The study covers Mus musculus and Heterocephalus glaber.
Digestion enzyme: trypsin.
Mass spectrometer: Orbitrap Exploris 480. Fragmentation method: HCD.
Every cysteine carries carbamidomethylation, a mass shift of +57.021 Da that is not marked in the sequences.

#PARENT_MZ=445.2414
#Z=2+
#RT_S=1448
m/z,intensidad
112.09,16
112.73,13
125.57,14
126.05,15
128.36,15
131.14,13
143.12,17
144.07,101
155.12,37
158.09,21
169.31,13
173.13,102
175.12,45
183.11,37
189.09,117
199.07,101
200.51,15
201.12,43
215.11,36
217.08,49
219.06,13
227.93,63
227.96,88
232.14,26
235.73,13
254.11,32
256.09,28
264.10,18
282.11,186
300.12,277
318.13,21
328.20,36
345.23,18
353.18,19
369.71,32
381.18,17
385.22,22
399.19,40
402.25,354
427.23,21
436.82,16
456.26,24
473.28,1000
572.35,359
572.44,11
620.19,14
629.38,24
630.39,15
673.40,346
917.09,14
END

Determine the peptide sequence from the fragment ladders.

The 2+ precursor ion, m/z 445.2414, has neutral mass 888.468 Da.

Stepping through the y ions from the C-terminus, beginning from water plus a proton (19.018):
y1 175.12: +156.10 = R
y2 232.14: +57.02 = G
y3 345.23: +113.09 = L/I
y4 402.25: +57.02 = G
y5 473.28: +71.03 = A
y6 572.35: +99.07 = V
y7 673.40: +101.05 = T
Last y ion to MH+: 216.08 = a gap (could be D + T, or E + S, in either order)

b series, read from the N-terminus, starting from a proton (1.007):
b2 217.08: +216.07 = a gap (could be D + T, or E + S, in either order)
b3 318.13: +101.05 = T

Sequence with mass gaps: (216.07 Da)TVAGLGR. Each L may be isoleucine.

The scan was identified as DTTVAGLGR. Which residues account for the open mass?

- DT: calculated 216.075, observed 216.07
Calculated mass 888.466 Da; observed 888.468 Da.

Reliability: high, 99%
Marked peaks:
- 175.12: y1
- 232.14: y2
- 345.23: y3
- 402.25: y4
- 473.28: y5
- 572.35: y6
- 673.40: y7
- 217.08: b2
- 318.13: b3
- 158.09: y1-NH3
- 215.11: y2-NH3
- 328.20: y3-NH3
- 385.22: y4-NH3
- 456.26: y5-NH3
- 199.07: b2-H2O
- 300.12: b3-H2O
- 399.19: b4-H2O
- 189.09: a2
- 173.13: internal TV-CO
- 183.11: internal TV-H2O
- 201.12: internal TV
- 112.09: immonium R-NH3